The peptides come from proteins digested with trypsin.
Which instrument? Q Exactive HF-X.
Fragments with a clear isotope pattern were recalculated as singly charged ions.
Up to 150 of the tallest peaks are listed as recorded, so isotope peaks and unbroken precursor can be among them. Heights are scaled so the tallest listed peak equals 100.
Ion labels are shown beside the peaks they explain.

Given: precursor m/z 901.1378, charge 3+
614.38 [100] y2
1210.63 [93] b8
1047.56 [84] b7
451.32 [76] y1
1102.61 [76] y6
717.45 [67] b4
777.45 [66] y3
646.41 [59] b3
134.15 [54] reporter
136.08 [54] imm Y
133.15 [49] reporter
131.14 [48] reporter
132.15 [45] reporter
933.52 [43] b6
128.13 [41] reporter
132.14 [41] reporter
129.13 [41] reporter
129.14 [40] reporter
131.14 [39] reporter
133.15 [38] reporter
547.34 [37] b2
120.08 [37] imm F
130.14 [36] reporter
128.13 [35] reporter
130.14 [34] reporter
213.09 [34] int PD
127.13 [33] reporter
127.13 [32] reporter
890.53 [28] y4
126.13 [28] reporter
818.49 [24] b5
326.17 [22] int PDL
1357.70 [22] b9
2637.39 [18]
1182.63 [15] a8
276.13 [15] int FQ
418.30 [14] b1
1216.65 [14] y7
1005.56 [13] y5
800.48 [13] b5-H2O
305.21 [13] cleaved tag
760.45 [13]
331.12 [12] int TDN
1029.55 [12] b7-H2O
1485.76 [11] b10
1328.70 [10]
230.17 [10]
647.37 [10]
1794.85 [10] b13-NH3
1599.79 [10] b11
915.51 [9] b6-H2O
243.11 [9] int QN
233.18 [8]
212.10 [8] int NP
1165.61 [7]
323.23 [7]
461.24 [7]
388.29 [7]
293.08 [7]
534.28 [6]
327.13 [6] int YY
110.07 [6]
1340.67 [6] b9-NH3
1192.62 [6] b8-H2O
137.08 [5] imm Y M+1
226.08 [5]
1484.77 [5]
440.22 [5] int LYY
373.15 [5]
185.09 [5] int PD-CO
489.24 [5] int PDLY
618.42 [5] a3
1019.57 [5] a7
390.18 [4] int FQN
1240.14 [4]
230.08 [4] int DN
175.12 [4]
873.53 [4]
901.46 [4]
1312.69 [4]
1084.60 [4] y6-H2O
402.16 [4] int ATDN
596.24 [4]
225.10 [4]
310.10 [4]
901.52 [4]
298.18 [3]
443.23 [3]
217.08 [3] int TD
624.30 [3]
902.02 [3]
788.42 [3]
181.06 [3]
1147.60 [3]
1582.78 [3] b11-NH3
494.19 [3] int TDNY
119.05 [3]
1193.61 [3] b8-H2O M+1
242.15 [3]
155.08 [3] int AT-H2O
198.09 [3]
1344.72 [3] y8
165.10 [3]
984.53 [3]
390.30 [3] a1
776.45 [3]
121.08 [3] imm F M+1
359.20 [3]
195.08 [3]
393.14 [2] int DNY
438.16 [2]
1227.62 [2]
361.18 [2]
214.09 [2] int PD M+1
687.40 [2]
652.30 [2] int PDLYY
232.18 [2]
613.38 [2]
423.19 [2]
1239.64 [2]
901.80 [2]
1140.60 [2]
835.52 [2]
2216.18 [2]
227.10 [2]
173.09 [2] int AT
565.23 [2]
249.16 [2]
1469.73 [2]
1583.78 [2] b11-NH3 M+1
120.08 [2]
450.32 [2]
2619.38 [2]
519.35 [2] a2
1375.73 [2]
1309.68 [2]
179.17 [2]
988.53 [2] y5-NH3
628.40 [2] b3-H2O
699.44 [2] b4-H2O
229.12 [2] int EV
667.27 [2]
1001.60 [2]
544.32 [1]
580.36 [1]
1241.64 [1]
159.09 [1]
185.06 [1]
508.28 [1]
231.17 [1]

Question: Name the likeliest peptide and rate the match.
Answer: {"(+304.21)-LEVATDNYFQNPDLYYK(+304.21)": "99%"}

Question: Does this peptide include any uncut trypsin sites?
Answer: None.

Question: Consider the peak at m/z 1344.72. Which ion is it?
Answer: The signal at m/z 1344.72 corresponds to y8, namely the last 8 residues (QNPDLYYK), charge 1+.

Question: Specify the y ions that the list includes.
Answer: y1, y2, y3, y4, y5, y6, y7 and y8.

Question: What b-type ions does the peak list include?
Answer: b1, b2, b3, b4, b5, b6, b7, b8, b9, b10 and b11.